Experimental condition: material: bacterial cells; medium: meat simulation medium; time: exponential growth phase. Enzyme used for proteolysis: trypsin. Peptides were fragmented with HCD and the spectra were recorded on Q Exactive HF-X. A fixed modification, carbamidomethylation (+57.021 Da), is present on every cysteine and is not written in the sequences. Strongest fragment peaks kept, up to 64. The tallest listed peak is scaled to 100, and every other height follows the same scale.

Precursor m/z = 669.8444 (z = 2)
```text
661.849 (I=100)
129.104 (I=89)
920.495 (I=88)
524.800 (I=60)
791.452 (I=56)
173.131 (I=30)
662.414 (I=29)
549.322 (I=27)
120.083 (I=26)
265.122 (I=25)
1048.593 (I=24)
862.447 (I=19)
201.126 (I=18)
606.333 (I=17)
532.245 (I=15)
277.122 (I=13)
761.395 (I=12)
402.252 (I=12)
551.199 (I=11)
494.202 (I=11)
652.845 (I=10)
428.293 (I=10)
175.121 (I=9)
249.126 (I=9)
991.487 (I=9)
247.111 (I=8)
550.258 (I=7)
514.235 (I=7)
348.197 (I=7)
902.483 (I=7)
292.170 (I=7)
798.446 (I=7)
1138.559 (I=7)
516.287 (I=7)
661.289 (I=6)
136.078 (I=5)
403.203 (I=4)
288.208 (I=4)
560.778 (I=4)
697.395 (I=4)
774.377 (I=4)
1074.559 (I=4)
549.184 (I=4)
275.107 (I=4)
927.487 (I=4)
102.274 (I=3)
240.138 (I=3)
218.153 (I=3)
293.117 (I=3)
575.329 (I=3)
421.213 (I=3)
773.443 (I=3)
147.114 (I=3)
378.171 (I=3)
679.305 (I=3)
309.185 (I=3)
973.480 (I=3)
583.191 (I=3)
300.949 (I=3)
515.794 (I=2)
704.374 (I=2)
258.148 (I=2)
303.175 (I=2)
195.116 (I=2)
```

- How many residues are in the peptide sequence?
  The peptide has 12 residues.

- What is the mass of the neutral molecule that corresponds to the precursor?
  1337.674 Da; that is (m/z − 1.00728) times 2.

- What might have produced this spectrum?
  SLFETGEM[+15.9949]PLAK
Match probability: 0.99

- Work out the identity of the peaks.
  {"120.083": "imm. F", "129.104": "y1-H2O", "147.114": "y1", "173.131": "a2", "201.126": "b2", "218.153": "y2", "348.197": "b3", "428.293": "y4", "560.778": "y10-H2O 2+", "575.329": "y5", "697.395": "y7-CH4SO", "704.374": "y6", "761.395": "y7", "798.446": "y8-CH4SO", "862.447": "y8", "927.487": "y9-CH4SO", "973.480": "y9-H2O", "991.487": "y9", "1074.559": "y10-CH4SO", "1138.559": "y10"}